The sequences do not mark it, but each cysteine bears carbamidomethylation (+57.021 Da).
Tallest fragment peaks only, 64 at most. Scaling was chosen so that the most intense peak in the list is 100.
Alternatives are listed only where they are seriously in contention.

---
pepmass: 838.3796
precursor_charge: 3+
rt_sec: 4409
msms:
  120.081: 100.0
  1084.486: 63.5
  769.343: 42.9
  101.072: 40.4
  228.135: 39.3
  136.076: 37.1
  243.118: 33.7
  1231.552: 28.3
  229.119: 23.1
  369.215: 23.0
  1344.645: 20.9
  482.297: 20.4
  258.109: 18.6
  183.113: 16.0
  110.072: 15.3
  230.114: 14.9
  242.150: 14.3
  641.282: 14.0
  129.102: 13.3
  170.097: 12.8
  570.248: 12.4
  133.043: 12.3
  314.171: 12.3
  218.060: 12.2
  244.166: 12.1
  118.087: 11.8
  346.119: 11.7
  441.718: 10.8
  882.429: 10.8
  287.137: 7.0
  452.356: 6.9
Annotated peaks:
- y1, 118.087
- b5, 570.248
- b6, 641.282
- b7, 769.343
- b8, 882.429
- b8++, 441.718
- b10, 1084.486
- b11, 1231.552
- b12, 1344.645
- y2-H2O, 228.135
- y2-NH3, 229.119
- int. GC, 218.060
- int. TQ, 230.114
- int. QL, 242.150
- int. QE, 258.109
- int. GTQ, 287.137
- int. QGC, 346.119
- imm. Q, 101.072
- imm. F, 120.081
- imm. C(cam), 133.043
- imm. Y, 136.076
Sequences that fit:
- (pyro)-QRAACAQLSDFLQEYGTQGCQV | 0.90
Monoisotopic mass: 2512.1111 Da; Error: +2.3 ppm; Intensity explained: 77%; Backbone bonds with an ion: 8 of 21; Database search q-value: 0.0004; Protein: C4a anaphylatoxin (LOC100059239, A0A9L0R7H5); Neutral mass: 2512.117 Da

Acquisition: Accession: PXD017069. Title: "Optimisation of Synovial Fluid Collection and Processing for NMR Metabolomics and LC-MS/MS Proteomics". The sample derives from Equus caballus. Experimental condition: material: synovial fluid; digestion: Lys-C then trypsin. Protease for the digest: trypsin. The spectra were recorded on Q Exactive.